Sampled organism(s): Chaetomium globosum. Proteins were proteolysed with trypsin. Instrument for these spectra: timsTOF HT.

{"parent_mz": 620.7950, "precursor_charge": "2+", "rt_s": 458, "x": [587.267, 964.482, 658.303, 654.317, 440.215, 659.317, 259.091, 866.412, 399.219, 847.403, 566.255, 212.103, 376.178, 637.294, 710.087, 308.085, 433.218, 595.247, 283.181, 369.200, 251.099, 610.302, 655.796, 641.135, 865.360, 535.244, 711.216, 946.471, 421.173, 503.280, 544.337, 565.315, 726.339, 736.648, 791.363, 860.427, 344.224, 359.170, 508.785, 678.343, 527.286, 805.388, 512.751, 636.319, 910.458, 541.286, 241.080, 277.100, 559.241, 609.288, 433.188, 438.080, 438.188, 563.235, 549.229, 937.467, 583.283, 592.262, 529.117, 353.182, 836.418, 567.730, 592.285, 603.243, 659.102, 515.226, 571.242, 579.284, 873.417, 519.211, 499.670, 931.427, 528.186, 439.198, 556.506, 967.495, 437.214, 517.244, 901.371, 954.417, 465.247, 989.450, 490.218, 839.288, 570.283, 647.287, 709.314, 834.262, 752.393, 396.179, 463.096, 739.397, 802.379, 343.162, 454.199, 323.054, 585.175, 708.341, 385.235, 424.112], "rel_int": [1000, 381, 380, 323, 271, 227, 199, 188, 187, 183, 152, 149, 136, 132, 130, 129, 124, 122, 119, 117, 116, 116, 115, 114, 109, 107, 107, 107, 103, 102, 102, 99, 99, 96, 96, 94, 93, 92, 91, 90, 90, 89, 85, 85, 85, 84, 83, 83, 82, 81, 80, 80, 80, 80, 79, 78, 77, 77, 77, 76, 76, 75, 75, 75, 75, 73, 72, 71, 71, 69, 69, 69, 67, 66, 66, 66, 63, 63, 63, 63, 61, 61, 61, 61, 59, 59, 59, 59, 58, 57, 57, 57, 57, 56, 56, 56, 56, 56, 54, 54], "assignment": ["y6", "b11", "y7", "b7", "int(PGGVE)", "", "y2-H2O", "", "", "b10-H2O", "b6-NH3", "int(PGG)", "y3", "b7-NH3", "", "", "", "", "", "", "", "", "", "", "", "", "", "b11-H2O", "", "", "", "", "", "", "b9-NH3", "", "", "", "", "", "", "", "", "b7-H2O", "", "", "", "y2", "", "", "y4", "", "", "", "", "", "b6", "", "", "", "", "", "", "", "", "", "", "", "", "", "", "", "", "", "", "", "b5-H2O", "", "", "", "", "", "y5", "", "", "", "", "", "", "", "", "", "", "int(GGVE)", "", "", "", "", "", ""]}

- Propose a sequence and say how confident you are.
  GPVNSQAPGGVEE - secure, 99%

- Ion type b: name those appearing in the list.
  b6, b7 and b11.